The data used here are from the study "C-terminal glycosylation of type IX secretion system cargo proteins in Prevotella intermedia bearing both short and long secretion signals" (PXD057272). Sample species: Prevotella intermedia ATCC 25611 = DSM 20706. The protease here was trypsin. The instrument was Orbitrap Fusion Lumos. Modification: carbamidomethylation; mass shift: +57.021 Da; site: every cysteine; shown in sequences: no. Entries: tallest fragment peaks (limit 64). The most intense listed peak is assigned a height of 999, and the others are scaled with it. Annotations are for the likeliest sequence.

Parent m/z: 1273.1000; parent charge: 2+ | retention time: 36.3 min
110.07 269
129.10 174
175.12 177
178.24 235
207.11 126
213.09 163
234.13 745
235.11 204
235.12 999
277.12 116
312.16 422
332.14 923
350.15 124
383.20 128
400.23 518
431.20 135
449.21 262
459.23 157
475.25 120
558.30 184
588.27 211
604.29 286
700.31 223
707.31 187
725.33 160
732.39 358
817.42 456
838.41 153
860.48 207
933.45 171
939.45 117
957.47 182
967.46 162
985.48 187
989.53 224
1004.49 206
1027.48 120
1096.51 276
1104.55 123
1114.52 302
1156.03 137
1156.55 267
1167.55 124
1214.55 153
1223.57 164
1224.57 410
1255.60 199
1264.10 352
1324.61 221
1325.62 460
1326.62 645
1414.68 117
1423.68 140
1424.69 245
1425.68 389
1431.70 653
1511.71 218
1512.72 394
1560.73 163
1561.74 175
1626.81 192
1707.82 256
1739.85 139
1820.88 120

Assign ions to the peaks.
110.07 [immonium H]; 129.10 [y1-H2O+]; 213.09 [internal PD]; 235.12 [b2+]; 277.12 [internal FE]; 312.16 [internal PDV]; 332.14 [b3-H2O+]; 350.15 [b3+]; 431.20 [b4-H2O+]; 449.21 [b4+]; 459.23 [internal PDVF]; 475.25 [y4+]; 588.27 [internal PDVFE]; 604.29 [y5+]; 700.31 [internal PTEDEK]; 707.31 [b6-H2O+]; 725.33 [b6+]; 732.39 [y6+]; 838.41 [b7+]; 860.48 [y7+]; 967.46 [b8-H2O+]; 985.48 [b8+]; 989.53 [y8+]; 1027.48 [b17-NH3++]; 1096.51 [b9-H2O+]; 1104.55 [y9+]; 1114.52 [b9+]; 1264.10 [p-H2O++]; 1431.70 [y12+]; 1560.73 [y13+]; 1561.74 [y13+ 13C]; 1707.82 [y14+]; 1820.88 [y15+]

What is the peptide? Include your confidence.
HPDVFELFEPTEDEKKEQEAK
Conf.: probable

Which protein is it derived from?
Succinate--CoA ligase [ADP-forming] subunit beta (sucC, A0A1P8JJ18), residues 219 to 239.

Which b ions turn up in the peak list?
b2, b3, b4, b6, b7, b8 and b9.